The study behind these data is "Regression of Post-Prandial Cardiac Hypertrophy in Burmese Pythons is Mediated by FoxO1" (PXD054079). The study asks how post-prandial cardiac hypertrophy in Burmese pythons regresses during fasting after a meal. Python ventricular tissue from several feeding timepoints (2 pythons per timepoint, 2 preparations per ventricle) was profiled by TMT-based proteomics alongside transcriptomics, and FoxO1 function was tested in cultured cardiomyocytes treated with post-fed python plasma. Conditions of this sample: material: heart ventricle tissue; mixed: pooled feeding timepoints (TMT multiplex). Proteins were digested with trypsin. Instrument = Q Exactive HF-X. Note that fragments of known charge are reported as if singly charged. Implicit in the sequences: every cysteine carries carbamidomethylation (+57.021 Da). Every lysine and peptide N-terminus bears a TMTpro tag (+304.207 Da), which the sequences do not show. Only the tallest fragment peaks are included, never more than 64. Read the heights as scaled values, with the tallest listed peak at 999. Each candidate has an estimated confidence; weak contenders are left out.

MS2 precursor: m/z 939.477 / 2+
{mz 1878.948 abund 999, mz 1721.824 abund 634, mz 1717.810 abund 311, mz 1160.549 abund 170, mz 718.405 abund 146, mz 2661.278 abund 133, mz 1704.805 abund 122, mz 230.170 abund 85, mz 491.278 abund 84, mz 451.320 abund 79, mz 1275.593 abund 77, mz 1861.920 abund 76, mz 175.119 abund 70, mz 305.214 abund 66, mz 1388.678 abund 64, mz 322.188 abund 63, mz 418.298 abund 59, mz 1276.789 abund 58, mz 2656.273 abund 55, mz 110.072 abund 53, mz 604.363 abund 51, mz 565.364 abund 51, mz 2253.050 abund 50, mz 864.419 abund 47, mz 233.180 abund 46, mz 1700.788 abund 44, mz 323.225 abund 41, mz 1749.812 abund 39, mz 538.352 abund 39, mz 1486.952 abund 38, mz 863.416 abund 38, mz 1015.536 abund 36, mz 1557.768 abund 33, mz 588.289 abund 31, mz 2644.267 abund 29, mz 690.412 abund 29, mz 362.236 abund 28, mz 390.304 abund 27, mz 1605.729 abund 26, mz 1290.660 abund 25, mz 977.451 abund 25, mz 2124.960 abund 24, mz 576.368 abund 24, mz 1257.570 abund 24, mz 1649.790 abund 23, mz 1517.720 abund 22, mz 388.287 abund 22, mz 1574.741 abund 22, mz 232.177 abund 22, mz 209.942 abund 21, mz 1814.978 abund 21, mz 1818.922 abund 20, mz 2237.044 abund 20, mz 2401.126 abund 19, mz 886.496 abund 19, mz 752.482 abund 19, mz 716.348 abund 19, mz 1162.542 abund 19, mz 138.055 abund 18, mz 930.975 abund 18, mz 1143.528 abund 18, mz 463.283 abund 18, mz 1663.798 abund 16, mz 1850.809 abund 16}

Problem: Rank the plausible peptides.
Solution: GELNPAEFQHEFR
P(correct): 0.99

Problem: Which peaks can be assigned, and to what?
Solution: [(175.119, "y1 +R"), (322.188, "y2 +F"), (588.289, "y4 +HE"), (716.348, "y5 +Q"), (863.416, "y6 +F"), (1160.549, "y9 +PAE"), (362.236, "b1 +G"), (491.278, "b2 +E"), (604.363, "b3 +L"), (718.405, "b4 +N"), (886.496, "b6 +PA"), (1015.536, "b7 +E"), (1290.660, "b9 +FQ"), (1143.528, "y9-NH3"), (1257.570, "y10-NH3"), (463.283, "a2"), (576.368, "a3"), (690.412, "a4"), (110.072, "immonium H"), (305.214, "whole tag")]

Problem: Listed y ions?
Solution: y1, y2, y4, y5, y6 and y9.

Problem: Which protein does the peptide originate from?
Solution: Acyl-CoA dehydrogenase family member 10 (ACAD10, A0A9F3W271), residues 118 to 130.

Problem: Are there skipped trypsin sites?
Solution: None were missed.